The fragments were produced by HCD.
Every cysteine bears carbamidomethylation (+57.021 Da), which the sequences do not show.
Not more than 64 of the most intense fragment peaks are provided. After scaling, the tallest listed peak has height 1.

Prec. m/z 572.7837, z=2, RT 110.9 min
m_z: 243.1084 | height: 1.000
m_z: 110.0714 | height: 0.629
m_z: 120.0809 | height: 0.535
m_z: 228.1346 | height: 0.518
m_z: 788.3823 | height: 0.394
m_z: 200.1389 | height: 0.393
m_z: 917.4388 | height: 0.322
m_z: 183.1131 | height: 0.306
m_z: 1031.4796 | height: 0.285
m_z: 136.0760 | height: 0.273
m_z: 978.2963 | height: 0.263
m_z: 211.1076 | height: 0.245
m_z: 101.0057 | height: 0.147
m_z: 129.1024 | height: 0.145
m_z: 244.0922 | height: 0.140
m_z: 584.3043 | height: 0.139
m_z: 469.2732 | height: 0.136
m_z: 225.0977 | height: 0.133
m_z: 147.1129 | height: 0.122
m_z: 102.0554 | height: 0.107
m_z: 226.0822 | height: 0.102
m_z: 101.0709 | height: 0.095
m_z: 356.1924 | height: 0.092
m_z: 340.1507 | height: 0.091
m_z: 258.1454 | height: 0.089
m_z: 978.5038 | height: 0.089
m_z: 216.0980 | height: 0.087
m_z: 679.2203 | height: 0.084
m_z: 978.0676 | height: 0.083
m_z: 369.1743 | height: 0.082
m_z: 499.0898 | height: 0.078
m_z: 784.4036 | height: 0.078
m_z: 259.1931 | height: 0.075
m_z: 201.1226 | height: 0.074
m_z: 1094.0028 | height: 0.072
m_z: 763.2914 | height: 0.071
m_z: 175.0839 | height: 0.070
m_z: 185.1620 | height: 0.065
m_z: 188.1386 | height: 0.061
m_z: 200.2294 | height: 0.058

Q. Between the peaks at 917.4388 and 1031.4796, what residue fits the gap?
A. Difference 114.0408, in line with asparagine (N) (residue mass 114.0429).

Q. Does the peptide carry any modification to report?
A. No, nothing to report.

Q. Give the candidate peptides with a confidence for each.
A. INEGFDLLHS
Probability correct: 99%
Close rivals: none close

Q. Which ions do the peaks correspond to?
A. y2 243.1084, imm(H) 110.0714, imm(F) 120.0809, b2 228.1346, a2 200.1389, y8 917.4388, y9 1031.4796, b2-NH3 211.1076, int NE 244.0922, y5 584.3043, y4 469.2732, y2-H2O 225.0977, imm(E) 102.0554, int NE-H2O 226.0822, y3 356.1924, b3-NH3 340.1507, int NE-CO 216.0980

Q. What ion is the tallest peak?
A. Ion y2 is the peak at m/z 243.1084: the last 2 residues (HS), charge 1+.

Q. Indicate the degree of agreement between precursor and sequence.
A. The calculated value is m/z 572.7853, and the resulting error is -2.8 ppm.

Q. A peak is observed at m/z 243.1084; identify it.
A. m/z 243.1084 represents y2, namely the last 2 residues (HS), charge 1+.